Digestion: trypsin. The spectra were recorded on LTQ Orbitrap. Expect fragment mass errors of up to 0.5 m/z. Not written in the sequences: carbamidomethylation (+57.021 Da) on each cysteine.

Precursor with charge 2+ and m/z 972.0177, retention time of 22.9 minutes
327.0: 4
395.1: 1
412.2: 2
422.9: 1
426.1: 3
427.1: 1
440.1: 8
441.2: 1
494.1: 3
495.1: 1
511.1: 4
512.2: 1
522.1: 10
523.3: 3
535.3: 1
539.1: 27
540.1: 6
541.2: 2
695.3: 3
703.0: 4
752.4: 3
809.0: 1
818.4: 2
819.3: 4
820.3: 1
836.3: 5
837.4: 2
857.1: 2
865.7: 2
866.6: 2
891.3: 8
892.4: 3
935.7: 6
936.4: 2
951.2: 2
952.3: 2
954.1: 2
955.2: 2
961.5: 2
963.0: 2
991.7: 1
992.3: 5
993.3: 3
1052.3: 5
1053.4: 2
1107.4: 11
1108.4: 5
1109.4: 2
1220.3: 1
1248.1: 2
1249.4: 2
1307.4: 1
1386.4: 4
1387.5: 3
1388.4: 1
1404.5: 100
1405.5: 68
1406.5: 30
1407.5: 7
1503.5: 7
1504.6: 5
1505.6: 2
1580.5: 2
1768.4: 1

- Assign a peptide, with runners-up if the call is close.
  1. VLNIVPSLDTPVCATSTR	high

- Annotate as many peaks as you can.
  y8 at 891.3, y9 at 992.3, y10 at 1107.4, y13 at 1404.5, y14 at 1503.5, y14^2 at 752.4, y16^2 at 865.7, b3 at 327.0, b4 at 440.1, b5 at 539.1, b8 at 836.3, b9 at 951.2, b10 at 1052.3, b15 at 1580.5, y13-H2O at 1386.4, b5-NH3 at 522.1, b8-NH3 at 819.3, a4 at 412.2, a5 at 511.1, b4+i at 441.2, b5-NH3+i at 523.3, b5+i at 540.1, b8-NH3+i at 820.3, b8+i at 837.4, y8+i at 892.4, y9+i at 993.3, b10+i at 1053.4, y10+i at 1108.4, y13+i at 1405.5, y14+i at 1504.6

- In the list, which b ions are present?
  b3, b4, b5, b8, b9, b10 and b15.

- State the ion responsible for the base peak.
  Ion y13 is the peak at m/z 1404.5: the last 13 residues (PSLDTPVCATSTR), charge 1+.

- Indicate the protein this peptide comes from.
  Thiol peroxidase (tpx, A0A7X2HRT5, Ralstonia pickettii), residues 48 to 65.

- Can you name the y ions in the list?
  y8, y9, y10, y13, y14 and y16.